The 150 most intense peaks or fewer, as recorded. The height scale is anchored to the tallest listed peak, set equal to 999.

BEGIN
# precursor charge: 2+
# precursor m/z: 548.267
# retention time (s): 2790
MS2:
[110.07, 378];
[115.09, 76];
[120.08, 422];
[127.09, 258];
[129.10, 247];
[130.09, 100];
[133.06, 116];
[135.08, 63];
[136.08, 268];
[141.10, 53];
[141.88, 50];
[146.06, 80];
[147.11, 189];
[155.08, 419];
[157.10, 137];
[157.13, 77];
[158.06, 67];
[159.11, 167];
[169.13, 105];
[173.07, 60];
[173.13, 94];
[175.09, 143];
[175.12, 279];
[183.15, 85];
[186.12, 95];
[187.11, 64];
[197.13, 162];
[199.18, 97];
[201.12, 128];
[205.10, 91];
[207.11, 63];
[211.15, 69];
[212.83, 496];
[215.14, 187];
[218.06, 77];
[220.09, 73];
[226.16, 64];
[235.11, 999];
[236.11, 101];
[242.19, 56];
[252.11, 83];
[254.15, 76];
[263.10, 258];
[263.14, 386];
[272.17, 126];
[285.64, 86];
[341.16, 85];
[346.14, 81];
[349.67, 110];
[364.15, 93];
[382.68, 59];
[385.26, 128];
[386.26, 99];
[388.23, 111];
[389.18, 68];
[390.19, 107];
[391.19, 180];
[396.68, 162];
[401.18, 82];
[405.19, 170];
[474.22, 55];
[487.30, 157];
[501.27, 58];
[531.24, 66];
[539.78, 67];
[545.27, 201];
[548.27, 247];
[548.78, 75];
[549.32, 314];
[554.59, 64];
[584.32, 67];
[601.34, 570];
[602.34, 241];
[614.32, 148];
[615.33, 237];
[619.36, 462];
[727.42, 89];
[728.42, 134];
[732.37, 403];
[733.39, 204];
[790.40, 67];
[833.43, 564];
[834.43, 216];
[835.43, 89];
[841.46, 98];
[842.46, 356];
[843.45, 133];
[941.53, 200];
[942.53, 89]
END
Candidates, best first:
- DFTMNVNVR (very strong, 99%)
Molecular formula: C46H74N14O15S
Theoretical neutral mass: 1094.5179 Da
Explained intensity: 28%
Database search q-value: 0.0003
Protein: Dehydrogenase/reductase SDR family member 6 (bdh2, Q561X9)
Position in protein: 99-107
Cleavage: one end was not made by the enzyme
Fragment assignments: 235.11 a2, 601.34 y5, 833.43 y7, 120.08 immonium F, 175.12 y1, 263.10 b2, 602.34 y5+i, 834.43 y7+i, 487.30 y4, 388.23 y3, 236.11 a2+i, 364.15 b3, 835.43 y7+2i, 346.14 b3-H2O, 584.32 y5-NH3

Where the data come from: The specimen is from Danio rerio. GI tract homogenized in 1% SDS with sonication; proteins run ~2 cm into 12% SDS-PAGE, in-gel reduction, alkylation and trypsin digestion; peptides extracted with formic acid/acetonitrile; label-free LC-MS/MS on Q Exactive HF. Experimental condition: material: gastrointestinal tract. Protease: trypsin. Mass spectrometer Q Exactive HF, fragmentation HCD.